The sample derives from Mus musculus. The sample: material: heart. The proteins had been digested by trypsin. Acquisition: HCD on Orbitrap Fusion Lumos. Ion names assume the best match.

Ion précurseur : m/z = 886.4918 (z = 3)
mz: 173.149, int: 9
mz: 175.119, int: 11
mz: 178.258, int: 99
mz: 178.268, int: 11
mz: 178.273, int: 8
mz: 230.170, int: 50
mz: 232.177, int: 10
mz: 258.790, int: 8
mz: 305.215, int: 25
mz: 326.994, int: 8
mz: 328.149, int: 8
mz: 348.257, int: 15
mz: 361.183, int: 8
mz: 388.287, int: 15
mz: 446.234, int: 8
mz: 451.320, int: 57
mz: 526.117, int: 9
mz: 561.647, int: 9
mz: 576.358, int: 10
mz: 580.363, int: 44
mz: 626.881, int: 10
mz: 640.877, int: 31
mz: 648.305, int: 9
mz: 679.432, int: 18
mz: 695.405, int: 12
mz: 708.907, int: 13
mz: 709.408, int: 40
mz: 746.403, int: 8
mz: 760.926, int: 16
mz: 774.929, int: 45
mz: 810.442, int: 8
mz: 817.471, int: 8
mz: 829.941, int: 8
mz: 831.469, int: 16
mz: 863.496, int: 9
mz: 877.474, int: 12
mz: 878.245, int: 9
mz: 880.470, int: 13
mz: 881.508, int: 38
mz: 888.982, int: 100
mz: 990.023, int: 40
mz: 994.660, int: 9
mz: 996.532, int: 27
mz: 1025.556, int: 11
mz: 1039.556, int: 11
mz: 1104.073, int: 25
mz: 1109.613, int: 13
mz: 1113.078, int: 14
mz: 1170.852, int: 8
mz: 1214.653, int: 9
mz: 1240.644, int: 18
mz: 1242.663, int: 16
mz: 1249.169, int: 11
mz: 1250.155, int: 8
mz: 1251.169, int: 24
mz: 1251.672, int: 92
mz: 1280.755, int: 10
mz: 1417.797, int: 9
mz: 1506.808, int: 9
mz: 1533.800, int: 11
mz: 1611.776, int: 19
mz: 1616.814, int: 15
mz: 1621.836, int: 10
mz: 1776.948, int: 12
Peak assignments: 451.32 y1, 580.36 y2, 679.43 y3, 881.51 y4, 996.53 y5, 1109.61 y6, 1240.64 y7, 576.36 b4^2+, 1280.76 b5, 640.88 b5^2+, 1417.80 b6, 709.41 b6^2+, 774.93 b7^2+, 831.47 b8^2+, 1776.95 b9, 888.98 b9^2+, 990.02 b10^2+, 1039.56 b11^2+, 1104.07 b12^2+, 863.50 y4-H2O, 994.66 a3, 305.22 whole tag
First choice: (+304.21)-RK(+304.21)EEEHMIDW(+15.99)VEK(+304.21)
Probability correct: 99%
Modified residues: a TMTpro tag on the N-terminus, a TMTpro tag on K2, oxidation on W10 and a TMTpro tag on K13; Formula: C99[13C]21H192N24[15N]6O34S; Theoretical neutral mass: 2656.4465 Da; Mass error: +2.7 ppm; Explained intensity: 48%; Protein: ATP synthase peripheral stalk subunit b, mitochondrial (Atp5pb, Q9CQQ7); Protein positions: 209-221; Residues whose order the peaks leave open: R1-E4